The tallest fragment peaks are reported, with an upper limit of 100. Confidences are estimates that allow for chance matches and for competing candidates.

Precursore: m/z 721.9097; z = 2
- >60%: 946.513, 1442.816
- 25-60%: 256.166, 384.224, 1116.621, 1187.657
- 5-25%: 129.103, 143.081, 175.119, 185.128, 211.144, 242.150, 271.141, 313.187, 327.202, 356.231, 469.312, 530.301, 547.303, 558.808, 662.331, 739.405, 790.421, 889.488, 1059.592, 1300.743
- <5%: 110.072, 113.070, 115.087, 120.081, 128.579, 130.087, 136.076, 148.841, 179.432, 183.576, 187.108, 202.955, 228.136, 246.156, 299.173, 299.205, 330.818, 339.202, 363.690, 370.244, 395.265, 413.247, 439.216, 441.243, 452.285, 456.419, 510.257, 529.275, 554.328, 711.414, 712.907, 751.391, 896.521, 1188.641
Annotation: 115.087: a2, 143.081: b2, 175.119: y1, 185.128: int. AI, 228.136: int. GIG, 242.150: int. LQ, 256.166: b3, 299.173: int. AGIG, 299.205: a4, 313.187: int. AIAG, 327.202: b4, 356.231: a5, 384.224: b5, 530.301: y9^2, 547.303: y4, 554.328: b7, 558.808: y10^2, 662.331: y5, 712.907: prec-18^2, 790.421: y6, 889.488: y7, 896.521: b10, 946.513: y8, 1059.592: y9, 1116.621: y10, 1187.657: y11, 1300.743: y12, 1442.816: prec
Best candidate: AAIAGIGVKDLQMR (near certain)
Formula: C62H111N19O18S
Error: -1.9 ppm
Bonds covered: 10 of 13
Source protein: Iron-sulfur cluster carrier protein (NVIE_003770, A0A060HCV6)
Location: 62-75
Species: Nitrososphaera viennensis
Order not fixed by the main ion series: L11-M13

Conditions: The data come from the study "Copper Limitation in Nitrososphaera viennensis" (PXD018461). Sampled organism(s): Nitrososphaera viennensis EN76. Proteins were digested with trypsin. Instrument for these spectra: Q Exactive Plus. Fragment m/z values are singly charged equivalents where a charge could be assigned, and as recorded otherwise.